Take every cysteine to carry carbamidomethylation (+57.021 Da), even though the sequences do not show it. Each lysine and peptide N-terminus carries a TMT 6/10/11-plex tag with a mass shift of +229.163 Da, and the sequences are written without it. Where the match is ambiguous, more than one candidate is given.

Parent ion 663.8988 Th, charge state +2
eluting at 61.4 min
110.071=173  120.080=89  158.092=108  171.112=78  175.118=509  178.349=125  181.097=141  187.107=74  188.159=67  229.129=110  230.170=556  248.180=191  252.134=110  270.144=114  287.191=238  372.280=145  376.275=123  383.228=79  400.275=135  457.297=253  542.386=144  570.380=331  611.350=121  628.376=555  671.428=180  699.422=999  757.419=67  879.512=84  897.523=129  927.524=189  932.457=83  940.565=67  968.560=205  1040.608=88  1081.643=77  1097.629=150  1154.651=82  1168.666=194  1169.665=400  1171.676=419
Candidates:
  GLGLEPTALAR | 0.99
Theoretical neutral mass: 1325.7870 Da | Share of listed intensity explained: 71% | Cleavages seen: 9 of 10 | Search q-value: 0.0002 | Protein's organism: Homo sapiens
Ion assignments: 158.092 (y1-NH3), 171.112 (int. LG), 175.118 (y1), 229.129 (y2-NH3), 230.170 (whole tag), 252.134 (int. PTA-H2O), 270.144 (int. PTA), 287.191 (b1), 372.280 (a2), 383.228 (int. PTAL), 400.275 (b2), 457.297 (b3), 542.386 (a4), 570.380 (b4), 611.350 (y6-NH3), 628.376 (y6), 671.428 (a5), 699.422 (b5), 757.419 (y7), 879.512 (b7-H2O), 897.523 (b7), 927.524 (y9), 940.565 (a8), 968.560 (b8), 1040.608 (y10), 1081.643 (b9)

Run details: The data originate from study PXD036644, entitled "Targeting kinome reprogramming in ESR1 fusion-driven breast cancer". Organisms in this study: Homo sapiens and Mus musculus. Sample conditions: material: patient-derived xenograft tumor; clinical group: ER-positive breast cancer; fraction: 05. Proteolysis was carried out with trypsin. Measured on LTQ Orbitrap (HCD).